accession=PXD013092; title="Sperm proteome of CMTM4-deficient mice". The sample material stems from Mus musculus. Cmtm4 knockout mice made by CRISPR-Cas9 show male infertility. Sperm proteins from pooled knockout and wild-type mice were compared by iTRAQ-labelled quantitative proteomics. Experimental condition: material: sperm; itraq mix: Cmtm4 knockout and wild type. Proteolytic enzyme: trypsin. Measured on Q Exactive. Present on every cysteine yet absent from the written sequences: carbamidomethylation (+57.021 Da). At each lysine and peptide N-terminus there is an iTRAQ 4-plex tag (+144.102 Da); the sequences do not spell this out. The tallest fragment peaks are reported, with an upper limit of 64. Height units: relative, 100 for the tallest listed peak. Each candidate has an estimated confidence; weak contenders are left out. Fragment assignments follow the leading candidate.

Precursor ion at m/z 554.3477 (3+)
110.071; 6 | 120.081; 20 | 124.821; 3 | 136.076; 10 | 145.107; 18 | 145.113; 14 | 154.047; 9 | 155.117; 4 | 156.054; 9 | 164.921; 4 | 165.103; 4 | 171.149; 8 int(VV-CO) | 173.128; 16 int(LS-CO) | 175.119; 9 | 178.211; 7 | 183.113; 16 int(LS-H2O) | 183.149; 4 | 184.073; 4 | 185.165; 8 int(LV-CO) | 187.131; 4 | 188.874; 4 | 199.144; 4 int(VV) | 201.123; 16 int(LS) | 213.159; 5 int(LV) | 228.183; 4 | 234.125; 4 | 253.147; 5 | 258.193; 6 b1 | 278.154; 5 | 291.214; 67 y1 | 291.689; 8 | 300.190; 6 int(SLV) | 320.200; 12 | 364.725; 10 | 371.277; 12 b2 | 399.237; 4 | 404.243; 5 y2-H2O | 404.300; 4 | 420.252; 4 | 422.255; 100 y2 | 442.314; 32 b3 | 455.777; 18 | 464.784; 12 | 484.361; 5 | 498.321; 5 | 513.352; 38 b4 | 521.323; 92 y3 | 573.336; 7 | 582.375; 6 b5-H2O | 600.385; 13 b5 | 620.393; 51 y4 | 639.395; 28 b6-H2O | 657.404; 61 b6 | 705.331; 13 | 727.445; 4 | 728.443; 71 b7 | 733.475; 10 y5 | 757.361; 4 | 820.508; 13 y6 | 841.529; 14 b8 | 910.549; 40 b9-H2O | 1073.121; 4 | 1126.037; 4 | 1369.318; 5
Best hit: ILAASGALSLVVMK, probability 0.99
Formula: C70[13C]6H137N17[15N]2O19S
Matched intensity: 73%
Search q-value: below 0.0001
From protein: UDP-glucose:glycoprotein glucosyltransferase 1 (Uggt1, Q6P5E4)
Location: 334-347
Protein's organism: Mus musculus
Neutral mass: 1660.021 Da
Order not fixed by the main ion series: none